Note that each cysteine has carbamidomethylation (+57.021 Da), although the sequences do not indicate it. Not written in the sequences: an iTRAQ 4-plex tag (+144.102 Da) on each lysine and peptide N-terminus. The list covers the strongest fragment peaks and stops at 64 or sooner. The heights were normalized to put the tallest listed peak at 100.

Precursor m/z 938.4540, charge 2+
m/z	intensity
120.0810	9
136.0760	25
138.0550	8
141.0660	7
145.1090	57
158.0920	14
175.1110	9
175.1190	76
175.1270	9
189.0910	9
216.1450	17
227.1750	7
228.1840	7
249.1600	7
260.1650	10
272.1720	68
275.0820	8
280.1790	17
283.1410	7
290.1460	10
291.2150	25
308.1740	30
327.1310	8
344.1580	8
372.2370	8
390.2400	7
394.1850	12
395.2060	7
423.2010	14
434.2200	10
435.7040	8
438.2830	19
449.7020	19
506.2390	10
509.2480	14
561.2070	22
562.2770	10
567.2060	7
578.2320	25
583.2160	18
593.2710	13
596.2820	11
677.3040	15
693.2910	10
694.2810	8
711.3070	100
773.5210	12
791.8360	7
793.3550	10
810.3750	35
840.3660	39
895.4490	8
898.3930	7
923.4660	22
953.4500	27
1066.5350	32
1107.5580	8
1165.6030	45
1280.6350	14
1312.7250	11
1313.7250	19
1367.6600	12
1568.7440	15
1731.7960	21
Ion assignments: 175.1190: y1, 578.2320: y5, 677.3040: y6, 840.3660: y7, 953.4500: y8, 1066.5350: y9, 1165.6030: y10, 1280.6350: y11, 1367.6600: y12, 1568.7440: y14, 308.1740: b1, 395.2060: b2, 509.2480: b3, 596.2820: b4, 711.3070: b5, 810.3750: b6, 923.4660: b7, 158.0920: y1-NH3, 344.1580: y3-NH3, 561.2070: y5-NH3, 693.2910: b5-H2O, 694.2810: b5-NH3, 793.3550: b6-NH3, 280.1790: a1, 227.1750: internal II, 275.0820: internal GCG, 390.2400: internal IIY, 136.0760: imm(Y), 145.1090: whole tag
Ranking:
- YSNSDVIIYVGCGER [very high]
Molecular formula: C78[13C]3H126N21[15N]O27S
Monoisotopic mass: 1874.8954 Da
Cleavages seen: 11 of 14
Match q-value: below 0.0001
Organism: Mus musculus
Measured neutral mass: 1874.893 Da
Order not fixed by the main ion series: G11-E14

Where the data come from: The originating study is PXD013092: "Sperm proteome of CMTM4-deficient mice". The biological material was derived from Mus musculus. Recorded for this sample: material: sperm; itraq mix: Cmtm4 knockout and wild type. Proteolysis was carried out with trypsin. Data were collected on Q Exactive.